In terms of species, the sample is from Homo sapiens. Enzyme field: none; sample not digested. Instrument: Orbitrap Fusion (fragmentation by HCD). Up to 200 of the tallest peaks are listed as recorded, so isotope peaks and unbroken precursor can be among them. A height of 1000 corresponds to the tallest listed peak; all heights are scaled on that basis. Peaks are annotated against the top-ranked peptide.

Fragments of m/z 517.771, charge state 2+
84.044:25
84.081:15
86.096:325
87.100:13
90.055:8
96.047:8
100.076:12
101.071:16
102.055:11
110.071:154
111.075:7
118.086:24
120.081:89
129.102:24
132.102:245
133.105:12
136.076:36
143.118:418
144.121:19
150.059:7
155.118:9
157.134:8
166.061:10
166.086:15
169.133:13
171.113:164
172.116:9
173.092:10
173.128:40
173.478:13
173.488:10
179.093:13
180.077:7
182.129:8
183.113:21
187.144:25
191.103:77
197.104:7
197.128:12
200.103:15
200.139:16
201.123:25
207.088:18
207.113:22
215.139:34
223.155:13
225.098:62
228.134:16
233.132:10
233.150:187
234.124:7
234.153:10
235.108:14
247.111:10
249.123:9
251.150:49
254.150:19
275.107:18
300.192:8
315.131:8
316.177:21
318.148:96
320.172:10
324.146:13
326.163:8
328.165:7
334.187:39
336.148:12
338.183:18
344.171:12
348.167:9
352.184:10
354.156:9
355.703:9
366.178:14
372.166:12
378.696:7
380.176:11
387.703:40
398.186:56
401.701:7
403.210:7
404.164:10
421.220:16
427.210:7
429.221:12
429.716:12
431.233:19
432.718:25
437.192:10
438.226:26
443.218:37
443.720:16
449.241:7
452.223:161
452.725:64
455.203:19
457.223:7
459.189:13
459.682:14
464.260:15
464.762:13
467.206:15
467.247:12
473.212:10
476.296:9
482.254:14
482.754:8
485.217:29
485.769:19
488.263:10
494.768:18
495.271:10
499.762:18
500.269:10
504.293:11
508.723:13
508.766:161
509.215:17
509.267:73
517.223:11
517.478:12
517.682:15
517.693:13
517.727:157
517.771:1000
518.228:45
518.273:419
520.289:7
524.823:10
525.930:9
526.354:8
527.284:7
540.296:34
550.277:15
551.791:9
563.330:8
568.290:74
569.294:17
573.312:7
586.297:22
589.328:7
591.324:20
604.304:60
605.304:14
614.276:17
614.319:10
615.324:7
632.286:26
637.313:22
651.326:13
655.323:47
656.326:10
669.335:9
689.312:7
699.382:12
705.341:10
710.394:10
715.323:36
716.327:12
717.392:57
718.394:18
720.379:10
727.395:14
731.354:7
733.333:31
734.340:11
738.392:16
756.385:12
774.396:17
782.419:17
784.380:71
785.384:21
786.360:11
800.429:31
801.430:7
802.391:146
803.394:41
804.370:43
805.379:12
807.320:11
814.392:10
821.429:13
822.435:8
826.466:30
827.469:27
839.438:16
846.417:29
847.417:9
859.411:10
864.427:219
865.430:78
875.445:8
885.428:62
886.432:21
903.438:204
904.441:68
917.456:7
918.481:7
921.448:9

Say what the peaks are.
y(1) +L at 132.10, y(2) +T at 233.15, y(4) +SF at 467.25, y(5) +H at 604.30, y(6) +L at 717.39, y(7) +M[Oxidation] at 864.43, y(7)++ at 432.72, y(8)++ +V at 482.25, b(2) +AV at 171.11, b(3) +M[Oxidation] at 318.15, b(4) +L at 431.23, b(5) +H at 568.29, b(6) +S at 655.32, b(6)++ at 328.17, b(7) +F at 802.39, b(7)++ at 401.70, b(8) +T at 903.44, b(8)++ at 452.22, y(2)-H2O at 215.14, y(4)-H2O at 449.24, y(5)-H2O at 586.30, y(6)-H2O at 699.38, y(7)-CH4SO at 800.43, y(7)-H2O at 846.42, b(3)-CH4SO at 254.15, b(5)-CH4SO at 504.29, b(5)-H2O at 550.28, b(6)-CH4SO at 591.32, b(6)-H2O at 637.31, b(7)-CH4SO at 738.39, b(7)-H2O at 784.38, b(8)-CH4SO at 839.44, b(8)-H2O at 885.43, b(8)-H2O++ at 443.22, a(2) at 143.12, a(5) at 540.30, a(7) at 774.40, a(8) at 875.45, precursor-CH4SO++ at 485.77, precursor-H2O++ at 508.77, precursor++ at 517.77, int(HS-CO) at 197.10, int(HS-H2O) at 207.09, int(SF-CO) at 207.11, int(LH-CO) at 223.16, int(HS) at 225.10, int(SF) at 235.11, int(VM[Oxidation]) at 247.11, int(FT) at 249.12, int(LH) at 251.15, int(LHS-H2O) at 320.17, int(LHS) at 338.18, int(HSF-H2O) at 354.16, int(HSF) at 372.17, int(M[Oxidation]LH) at 398.19, int(HSFT) at 473.21, int(M[Oxidation]LHS) at 485.22, imm. L/I at 86.10, imm. H at 110.07, imm. F at 120.08, imm. L/I M+1 at 87.10, imm. H M+1 at 111.08, y(1) M+1 at 133.11, a(2) M+1 at 144.12, b(2) M+1 at 172.12, y(2) M+1 at 234.15, b(8)-H2O++ M+1 at 443.72, b(8)++ M+1 at 452.73, y(8)++ M+1 at 482.75, precursor-H2O++ M+1 at 509.27, precursor++ M+1 at 518.27, b(5) M+1 at 569.29, y(5) M+1 at 605.30, b(6) M+1 at 656.33, y(6) M+1 at 718.39, b(7)-H2O M+1 at 785.38, y(7)-CH4SO M+1 at 801.43, b(7) M+1 at 803.39, y(7)-H2O M+1 at 847.42, y(7) M+1 at 865.43, b(8)-H2O M+1 at 886.43, b(8) M+1 at 904.44

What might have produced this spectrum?
AVM[Oxidation]LHSFTL [very strong, 99%]

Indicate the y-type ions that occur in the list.
y1, y2, y4, y5, y6, y7 and y8.

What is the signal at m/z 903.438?
The ion b(8) gives the peak at m/z 903.438; it corresponds to the first 8 residues (AVMLHSFT), charge 1+.

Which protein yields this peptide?
Pre-mRNA-processing factor 19 (PRPF19, Q9UMS4), residues 84 to 92.